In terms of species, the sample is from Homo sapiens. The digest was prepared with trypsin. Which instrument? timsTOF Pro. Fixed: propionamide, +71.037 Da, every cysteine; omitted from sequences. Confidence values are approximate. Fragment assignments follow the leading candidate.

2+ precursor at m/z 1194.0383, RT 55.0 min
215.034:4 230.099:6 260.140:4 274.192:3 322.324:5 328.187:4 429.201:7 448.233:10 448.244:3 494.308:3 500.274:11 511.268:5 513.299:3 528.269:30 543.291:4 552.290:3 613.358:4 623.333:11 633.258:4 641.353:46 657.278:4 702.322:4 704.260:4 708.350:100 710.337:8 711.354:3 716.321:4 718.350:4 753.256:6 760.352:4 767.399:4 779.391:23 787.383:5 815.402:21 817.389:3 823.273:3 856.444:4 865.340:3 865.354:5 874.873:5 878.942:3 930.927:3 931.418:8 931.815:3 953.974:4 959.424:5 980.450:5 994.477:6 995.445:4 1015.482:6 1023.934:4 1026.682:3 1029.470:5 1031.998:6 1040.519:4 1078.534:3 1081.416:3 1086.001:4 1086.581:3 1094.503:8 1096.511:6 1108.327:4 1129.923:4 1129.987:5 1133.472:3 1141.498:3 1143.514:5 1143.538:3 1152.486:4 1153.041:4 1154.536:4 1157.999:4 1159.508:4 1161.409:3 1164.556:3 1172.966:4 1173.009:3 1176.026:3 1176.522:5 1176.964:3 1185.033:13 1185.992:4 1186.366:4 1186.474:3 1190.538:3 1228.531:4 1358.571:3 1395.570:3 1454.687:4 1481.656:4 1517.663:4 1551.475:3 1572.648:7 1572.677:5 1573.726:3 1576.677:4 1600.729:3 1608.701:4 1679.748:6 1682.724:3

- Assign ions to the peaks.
  274.192 → y2
448.233 → y3
708.350 → y5
779.391 → y6
994.477 → y8
1141.498 → y9
1228.531 → y10
1572.677 → y14
1029.470 → y18(2+)
429.201 → b4
528.269 → b5
641.353 → b6
815.402 → b7
1159.508 → b11
1608.701 → b15
1679.748 → b16
1164.556 → y10-CH4SO
1682.724 → y15-CH4SO
865.354 → y15-NH3(2+)
623.333 → b6-H2O
500.274 → a5
613.358 → a6
1185.033 → prec-H2O(2+)
328.187 → int(EVV)

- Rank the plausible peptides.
  EAEVVLCGGTESM(ox)SQAPYCVR
Confidence: 0.98

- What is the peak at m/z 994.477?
  That peak, m/z 994.477, is y8: the last 8 residues (SQAPYCVR), charge 1+.

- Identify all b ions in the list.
  b4, b5, b6, b7, b11, b15 and b16.